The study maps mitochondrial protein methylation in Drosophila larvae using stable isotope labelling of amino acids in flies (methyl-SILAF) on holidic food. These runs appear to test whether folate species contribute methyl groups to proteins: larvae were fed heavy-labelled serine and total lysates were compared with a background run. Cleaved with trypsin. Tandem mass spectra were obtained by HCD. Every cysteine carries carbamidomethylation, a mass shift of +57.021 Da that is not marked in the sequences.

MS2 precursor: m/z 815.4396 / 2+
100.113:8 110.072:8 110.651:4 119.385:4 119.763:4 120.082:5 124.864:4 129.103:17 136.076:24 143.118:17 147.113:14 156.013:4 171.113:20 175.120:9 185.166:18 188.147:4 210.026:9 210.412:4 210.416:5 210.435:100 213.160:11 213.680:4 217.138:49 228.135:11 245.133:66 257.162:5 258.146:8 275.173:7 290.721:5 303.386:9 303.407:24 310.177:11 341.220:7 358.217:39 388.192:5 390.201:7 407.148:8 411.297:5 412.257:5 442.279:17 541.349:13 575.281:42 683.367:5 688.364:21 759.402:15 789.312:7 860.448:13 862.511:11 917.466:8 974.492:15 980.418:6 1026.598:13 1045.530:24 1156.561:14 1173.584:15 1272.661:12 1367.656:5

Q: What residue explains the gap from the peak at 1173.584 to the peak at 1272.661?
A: The two peaks differ by 99.077; this matches valine (V), residue mass 99.068.

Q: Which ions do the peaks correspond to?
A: 129.103 is y(1)-18, 143.118 is internal-IG-28, 147.113 is y(1), 171.113 is internal-IG, 185.166 is internal-LV-28, 213.160 is internal-LV, 217.138 is a(2), 228.135 is internal-VQ, 245.133 is b(2), 257.162 is y(2)-18, 258.146 is y(2)-17, 275.173 is y(2), 341.220 is internal-LVQ, 358.217 is b(3), 390.201 is y(3), 412.257 is internal-LVQA, 575.281 is y(5), 688.364 is y(6), 759.402 is y(7), 860.448 is y(8), 974.492 is y(9), 1045.530 is y(10), 1156.561 is y(11)-17, 1173.584 is y(11), 1272.661 is y(12)

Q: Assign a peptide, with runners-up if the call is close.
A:
#1 MILVQANTAIGQDQK, 0.99

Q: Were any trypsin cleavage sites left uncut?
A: No, none.

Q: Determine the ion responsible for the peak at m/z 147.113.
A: The signal at m/z 147.113 corresponds to y(1), namely the last residue (K), charge 1+.

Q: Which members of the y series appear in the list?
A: y1, y2, y3, y5, y6, y7, y8, y9, y10, y11 and y12.